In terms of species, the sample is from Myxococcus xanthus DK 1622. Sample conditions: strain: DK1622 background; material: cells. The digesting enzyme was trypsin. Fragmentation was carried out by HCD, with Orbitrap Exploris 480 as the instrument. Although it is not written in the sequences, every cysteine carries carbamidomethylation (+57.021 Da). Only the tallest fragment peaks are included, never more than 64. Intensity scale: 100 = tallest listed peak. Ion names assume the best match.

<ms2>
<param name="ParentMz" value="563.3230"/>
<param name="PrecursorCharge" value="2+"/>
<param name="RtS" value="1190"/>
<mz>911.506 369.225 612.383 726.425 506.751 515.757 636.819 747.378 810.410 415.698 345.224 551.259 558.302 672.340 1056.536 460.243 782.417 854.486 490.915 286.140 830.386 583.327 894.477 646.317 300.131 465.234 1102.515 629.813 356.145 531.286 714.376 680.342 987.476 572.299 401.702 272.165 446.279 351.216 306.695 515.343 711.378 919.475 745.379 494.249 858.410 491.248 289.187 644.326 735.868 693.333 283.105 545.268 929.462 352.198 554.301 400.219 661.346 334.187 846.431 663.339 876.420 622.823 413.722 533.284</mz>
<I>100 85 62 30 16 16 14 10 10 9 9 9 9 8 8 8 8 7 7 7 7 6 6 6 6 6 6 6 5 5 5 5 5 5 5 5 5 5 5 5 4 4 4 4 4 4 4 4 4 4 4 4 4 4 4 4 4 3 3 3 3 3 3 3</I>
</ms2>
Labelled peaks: 345.22 -> y3 +LGR, 612.38 -> y6 +PGL, 306.70 -> y6^2+, 726.43 -> y7 +N, 854.49 -> y8 +Q, 911.51 -> y9 +G, 400.22 -> b4, 894.48 -> y9-NH3, 300.13 -> internal-GQN
First choice: TIGQNPGLLGR (confidence 99%)
Chemical formula: C48H84N16O15 | Monoisotopic mass: 1124.6302 Da | Precursor mass error: +1.1 ppm | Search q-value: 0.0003 | From protein: Signal recognition particle protein (ffh, Q1D2W0) | Residues: 435-445 | Protein's organism: Myxococcus xanthus | Peptide ends: one end was not made by the enzyme